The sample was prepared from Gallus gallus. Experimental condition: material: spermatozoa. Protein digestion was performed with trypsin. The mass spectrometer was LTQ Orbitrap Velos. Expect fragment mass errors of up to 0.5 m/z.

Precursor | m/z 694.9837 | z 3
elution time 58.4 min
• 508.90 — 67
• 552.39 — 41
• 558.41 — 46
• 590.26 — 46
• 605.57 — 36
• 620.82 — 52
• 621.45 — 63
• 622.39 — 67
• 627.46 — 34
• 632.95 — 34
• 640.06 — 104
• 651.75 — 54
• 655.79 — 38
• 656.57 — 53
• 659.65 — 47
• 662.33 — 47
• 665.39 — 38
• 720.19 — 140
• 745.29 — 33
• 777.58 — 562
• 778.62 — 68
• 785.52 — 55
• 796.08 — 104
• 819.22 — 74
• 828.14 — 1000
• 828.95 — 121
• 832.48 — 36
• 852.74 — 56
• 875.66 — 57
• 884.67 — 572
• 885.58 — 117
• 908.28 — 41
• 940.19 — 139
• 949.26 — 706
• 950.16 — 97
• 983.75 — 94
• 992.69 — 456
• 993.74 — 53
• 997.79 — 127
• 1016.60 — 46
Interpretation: VSELTDC[+57.0215]YVSGWGHM[+15.9949]GLR
How sure: very high
Chemical formula: C89H135N25O29S2
Calculated monoisotopic mass: 2081.9299 Da
Precursor error: -0.3 ppm
Share of listed intensity explained: 67%
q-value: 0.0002
From protein: Acrosin (ACR, A0A1D5NYZ9)
Location: 171-188
Observed mass: 2081.929 Da
Residues the ladder does not order: S10-R18
Interpreted peaks:
508.90: y9^2
558.41: y10^2
640.06: y11^2
720.19: y12^2
777.58: y13^2
828.14: y14^2
884.67: y15^2
949.26: y16^2
983.75: y17-H2O^2 or y17-NH3^2
992.69: y17^2
1016.60: y9